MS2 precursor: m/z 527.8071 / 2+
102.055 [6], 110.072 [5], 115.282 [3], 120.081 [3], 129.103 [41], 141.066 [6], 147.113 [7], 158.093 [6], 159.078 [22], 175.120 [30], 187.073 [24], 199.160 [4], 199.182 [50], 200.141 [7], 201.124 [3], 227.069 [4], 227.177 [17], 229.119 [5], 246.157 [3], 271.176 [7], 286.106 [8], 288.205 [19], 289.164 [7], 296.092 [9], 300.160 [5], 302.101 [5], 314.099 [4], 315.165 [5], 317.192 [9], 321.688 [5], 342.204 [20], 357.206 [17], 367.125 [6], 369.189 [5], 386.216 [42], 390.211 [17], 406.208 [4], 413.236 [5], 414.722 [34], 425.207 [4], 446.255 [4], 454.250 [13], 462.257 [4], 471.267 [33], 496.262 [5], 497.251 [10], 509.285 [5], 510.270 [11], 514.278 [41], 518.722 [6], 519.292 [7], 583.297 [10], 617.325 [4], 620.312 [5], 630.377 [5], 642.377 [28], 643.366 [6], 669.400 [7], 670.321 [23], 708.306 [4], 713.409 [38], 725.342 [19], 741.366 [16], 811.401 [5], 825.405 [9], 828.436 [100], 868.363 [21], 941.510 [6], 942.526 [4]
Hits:
1) LLDAKQPNR: 99%
Modified residues: none | Elemental formula: C45H79N15O14 | Mass error: +6.2 ppm | Matched intensity: 65% | Backbone bonds with an ion: 8 of 8 | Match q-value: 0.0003 | Protein: Adenylyl-sulfate reductase subunit alpha (aprA, A0A4P6HRV0) | Residues: 197-205 | Measured neutral mass: 1053.600 Da | Residues the ladder does not order: none
Ions assigned: 158.093 y1-NH3, 159.078 DA-CO internal, 175.120 y1, 187.073 DA internal, 199.182 a2, 200.141 AK internal, 201.124 LD-CO internal, 227.177 b2, 229.119 LD internal, 271.176 b5++, 289.164 y2, 300.160 LDA internal, 315.165 DAK internal, 321.688 y5++, 342.204 b3, 357.206 y6++, 369.189 y3-NH3, 386.216 y3, 406.208 y7-NH3++, 413.236 b4, 414.722 y7++, 462.257 y8-H2O++, 471.267 y8++, 496.262 y4-H2O, 497.251 y4-NH3, 514.278 y4, 519.292 parent-NH3++, 642.377 y5, 669.400 b6, 713.409 y6, 811.401 y7-NH3, 828.436 y7, 941.510 y8

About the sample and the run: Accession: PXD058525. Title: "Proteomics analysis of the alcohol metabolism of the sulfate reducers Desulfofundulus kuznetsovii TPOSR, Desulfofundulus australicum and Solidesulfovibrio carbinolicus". Experimental condition: material: cells; genotype: wild type; treatment: electron donor: ethanol; dose: 20 mM; medium: sulfate basal medium with cobalt and vitamin B12; time: mid-exponential phase. Protease used: trypsin. Acquired on Orbitrap Exploris 480 with HCD.